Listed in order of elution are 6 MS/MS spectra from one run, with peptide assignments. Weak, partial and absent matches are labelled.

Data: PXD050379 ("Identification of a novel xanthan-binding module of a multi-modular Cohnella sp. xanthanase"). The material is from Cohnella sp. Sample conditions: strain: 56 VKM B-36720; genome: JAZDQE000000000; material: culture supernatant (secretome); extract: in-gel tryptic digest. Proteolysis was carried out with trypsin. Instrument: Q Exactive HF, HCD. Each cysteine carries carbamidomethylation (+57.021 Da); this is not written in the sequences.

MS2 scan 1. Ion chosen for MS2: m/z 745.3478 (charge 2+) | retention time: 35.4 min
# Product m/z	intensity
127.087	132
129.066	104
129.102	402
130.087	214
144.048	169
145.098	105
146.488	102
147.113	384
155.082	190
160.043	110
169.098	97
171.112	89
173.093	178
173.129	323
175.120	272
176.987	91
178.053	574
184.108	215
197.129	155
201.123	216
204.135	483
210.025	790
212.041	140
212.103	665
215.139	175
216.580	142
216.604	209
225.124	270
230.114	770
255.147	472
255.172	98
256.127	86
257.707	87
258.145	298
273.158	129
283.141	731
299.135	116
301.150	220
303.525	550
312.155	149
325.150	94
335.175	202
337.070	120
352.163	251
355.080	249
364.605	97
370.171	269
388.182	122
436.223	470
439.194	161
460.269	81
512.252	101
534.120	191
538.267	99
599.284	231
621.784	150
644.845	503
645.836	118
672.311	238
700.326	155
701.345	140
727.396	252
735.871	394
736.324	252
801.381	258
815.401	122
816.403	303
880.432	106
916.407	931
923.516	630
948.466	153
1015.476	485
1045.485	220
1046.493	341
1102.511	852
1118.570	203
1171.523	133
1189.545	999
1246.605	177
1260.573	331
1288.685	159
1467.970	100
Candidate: unknown
Observed mass: 1488.681 Da

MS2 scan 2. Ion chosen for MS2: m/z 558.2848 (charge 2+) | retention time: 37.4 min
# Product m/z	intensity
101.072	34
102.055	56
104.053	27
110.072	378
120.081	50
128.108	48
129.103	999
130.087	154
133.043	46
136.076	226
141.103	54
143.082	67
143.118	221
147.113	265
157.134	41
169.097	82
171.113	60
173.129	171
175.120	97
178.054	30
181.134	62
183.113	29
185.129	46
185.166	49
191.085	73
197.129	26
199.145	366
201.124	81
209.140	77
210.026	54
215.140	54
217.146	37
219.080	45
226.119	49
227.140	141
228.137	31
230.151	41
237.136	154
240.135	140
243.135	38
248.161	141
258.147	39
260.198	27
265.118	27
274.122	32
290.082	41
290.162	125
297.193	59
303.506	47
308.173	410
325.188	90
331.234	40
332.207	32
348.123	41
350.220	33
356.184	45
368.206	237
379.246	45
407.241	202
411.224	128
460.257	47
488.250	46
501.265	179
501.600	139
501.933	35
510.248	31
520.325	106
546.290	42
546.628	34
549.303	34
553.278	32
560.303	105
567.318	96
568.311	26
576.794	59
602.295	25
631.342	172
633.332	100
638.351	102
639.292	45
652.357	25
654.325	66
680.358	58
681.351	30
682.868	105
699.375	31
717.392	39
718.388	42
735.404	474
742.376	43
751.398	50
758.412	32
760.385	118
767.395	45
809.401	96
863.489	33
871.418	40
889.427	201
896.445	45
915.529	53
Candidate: (+42.01)-ALEEAGGDIAK, probability 0.85
Elemental formula: C47H78N12O19
Theoretical neutral mass: 1114.5506 Da
Precursor mass error: +4.0 ppm
Intensity explained: 29%
Protein: Elongation factor Ts (tsf, A0ABT6TH80)
Location: 25-35
Observed mass: 1114.555 Da
Labelled peaks: {"147.113": "y1+", "331.234": "y3+", "560.303": "y6+", "631.342": "y7+", "760.385": "y8+", "889.427": "y9+", "227.140": "b2+", "356.184": "b3+", "129.103": "y1-H2O+", "130.087": "y1-NH3+", "201.124": "y2-NH3+", "742.376": "y8-H2O+", "871.418": "y9-H2O+", "199.145": "a2+", "102.055": "E immonium"}

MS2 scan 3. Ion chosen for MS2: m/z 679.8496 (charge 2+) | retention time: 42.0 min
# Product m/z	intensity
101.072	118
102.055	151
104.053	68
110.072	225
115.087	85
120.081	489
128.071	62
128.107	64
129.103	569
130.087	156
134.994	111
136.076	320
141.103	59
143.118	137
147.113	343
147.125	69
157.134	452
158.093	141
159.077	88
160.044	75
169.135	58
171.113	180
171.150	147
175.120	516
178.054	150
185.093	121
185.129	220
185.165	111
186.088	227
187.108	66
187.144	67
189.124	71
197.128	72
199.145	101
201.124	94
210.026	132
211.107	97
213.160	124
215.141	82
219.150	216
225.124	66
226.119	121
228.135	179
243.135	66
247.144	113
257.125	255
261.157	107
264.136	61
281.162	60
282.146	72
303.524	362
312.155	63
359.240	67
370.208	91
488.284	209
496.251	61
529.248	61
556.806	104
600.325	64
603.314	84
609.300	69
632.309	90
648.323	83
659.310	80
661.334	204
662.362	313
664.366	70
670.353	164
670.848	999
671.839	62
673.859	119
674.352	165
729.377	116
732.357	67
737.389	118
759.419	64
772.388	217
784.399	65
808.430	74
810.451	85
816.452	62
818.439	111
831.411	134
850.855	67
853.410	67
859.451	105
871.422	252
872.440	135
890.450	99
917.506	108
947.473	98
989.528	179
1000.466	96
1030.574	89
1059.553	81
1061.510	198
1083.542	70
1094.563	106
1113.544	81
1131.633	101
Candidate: (+42.01)-VRDLTEDELAR, probability 0.70
Observed mass: 1357.685 Da
Labelled peaks: {"175.120": "y1+", "359.240": "y3+", "488.284": "y4+", "603.314": "y5+", "732.357": "y6+", "1061.510": "y9+", "609.300": "y10++", "871.422": "b7+", "1000.466": "b8+", "1113.544": "b9+", "158.093": "y1-NH3+", "281.162": "b2-NH3+", "853.410": "b7-H2O+", "670.848": "precursor-H2O++", "102.055": "E immonium"}

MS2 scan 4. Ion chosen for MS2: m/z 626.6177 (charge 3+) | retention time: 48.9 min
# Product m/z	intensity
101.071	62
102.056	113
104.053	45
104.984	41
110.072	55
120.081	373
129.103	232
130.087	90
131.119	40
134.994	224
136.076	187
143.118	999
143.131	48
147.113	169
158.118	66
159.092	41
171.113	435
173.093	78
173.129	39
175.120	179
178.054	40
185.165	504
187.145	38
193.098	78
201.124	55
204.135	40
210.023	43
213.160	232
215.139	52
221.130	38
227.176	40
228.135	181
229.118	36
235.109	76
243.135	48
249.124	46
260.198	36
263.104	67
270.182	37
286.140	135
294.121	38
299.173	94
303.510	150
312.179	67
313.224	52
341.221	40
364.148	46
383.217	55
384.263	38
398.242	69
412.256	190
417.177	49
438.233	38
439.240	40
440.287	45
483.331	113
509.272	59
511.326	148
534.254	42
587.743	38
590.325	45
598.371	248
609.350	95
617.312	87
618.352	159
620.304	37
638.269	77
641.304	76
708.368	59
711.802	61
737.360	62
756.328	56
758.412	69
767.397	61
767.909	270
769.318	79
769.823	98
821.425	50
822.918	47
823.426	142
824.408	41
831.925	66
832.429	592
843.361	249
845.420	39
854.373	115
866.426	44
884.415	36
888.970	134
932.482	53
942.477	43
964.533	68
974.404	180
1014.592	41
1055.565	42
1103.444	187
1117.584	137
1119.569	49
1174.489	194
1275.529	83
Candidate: unassigned
Observed mass: 1876.831 Da

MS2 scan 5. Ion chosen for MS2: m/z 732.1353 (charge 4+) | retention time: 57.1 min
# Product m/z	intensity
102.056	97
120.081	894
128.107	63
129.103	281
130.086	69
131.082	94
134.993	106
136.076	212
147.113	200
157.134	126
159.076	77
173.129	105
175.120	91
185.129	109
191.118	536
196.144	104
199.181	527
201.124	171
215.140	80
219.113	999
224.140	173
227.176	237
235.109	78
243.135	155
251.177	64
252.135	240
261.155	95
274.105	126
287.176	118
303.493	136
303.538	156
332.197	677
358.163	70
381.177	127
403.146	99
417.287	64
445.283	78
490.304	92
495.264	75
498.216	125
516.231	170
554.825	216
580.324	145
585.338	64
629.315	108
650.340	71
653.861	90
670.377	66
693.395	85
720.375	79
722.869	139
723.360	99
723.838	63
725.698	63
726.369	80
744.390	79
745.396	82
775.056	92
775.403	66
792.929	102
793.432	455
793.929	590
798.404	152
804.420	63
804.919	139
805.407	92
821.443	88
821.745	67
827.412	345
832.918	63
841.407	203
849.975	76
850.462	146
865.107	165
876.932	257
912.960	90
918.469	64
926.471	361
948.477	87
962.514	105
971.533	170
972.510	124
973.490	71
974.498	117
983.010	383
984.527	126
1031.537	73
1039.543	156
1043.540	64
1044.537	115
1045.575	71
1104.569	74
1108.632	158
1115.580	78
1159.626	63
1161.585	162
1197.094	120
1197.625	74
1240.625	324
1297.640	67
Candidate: FALISADELIVAHTNESEYKTFIANK with an M+1 precursor, probability 0.99
Elemental formula: C133H206N32O42
Theoretical neutral mass: 2923.4967 Da
Intensity explained: 57%
Protein: PrkA family serine protein kinase (KB449_06955, A0ABT6TCZ9)
Location: 281-306
Observed mass: 2924.512 Da (M+1 peak)
Labelled peaks: {"147.113": "y1+", "261.155": "y2+", "131.082": "y2++", "693.395": "y6+", "841.407": "y14++", "876.932": "y15++", "926.471": "y16++", "983.010": "y17++", "1039.543": "y18++", "1161.585": "y20++", "1197.094": "y21++", "798.404": "y21+++", "219.113": "b2+", "332.197": "b3+", "445.283": "b4+", "1240.625": "b22++", "827.412": "b22+++", "865.107": "b23+++", "129.103": "y1-H2O+", "130.086": "y1-NH3+", "974.498": "y17-NH3++", "585.338": "b6-H2O+", "191.118": "a2+", "417.287": "a4+", "157.134": "internal-AL-CO", "159.076": "internal-SA", "173.129": "internal-IS-CO", "185.129": "internal-AL", "199.181": "internal-LI-CO", "201.124": "internal-IS", "215.140": "internal-EL-CO", "227.176": "internal-LI", "243.135": "internal-EL", "274.105": "internal-SAD", "358.163": "internal-DEL", "403.146": "internal-SADE", "490.304": "internal-KTFI", "102.056": "E immonium", "120.081": "F immonium", "136.076": "Y immonium"}

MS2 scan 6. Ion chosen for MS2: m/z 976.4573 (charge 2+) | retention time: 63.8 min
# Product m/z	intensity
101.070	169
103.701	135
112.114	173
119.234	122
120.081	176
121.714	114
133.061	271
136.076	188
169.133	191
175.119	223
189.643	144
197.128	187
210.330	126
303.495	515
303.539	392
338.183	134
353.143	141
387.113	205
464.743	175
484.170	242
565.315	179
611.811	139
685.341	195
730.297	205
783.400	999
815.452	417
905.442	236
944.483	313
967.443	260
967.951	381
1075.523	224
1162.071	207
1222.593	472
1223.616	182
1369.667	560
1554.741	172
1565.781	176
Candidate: (+42.01)-DNDPVFFMEHLNLYR, probability 0.80
Observed mass: 1950.900 Da
Labelled peaks: {"175.119": "y1+", "338.183": "y2+", "565.315": "y4+", "815.452": "y6+", "944.483": "y7+", "1075.523": "y8+", "1222.593": "y9+", "611.811": "y9++", "1369.667": "y10+", "685.341": "y10++", "1565.781": "y12+", "783.400": "y12++", "387.113": "b3+", "484.170": "b4+", "730.297": "b6+", "967.443": "precursor-H2O++", "967.951": "precursor-NH3++", "169.133": "internal-PV-CO", "197.128": "internal-PV", "120.081": "F immonium", "136.076": "Y immonium"}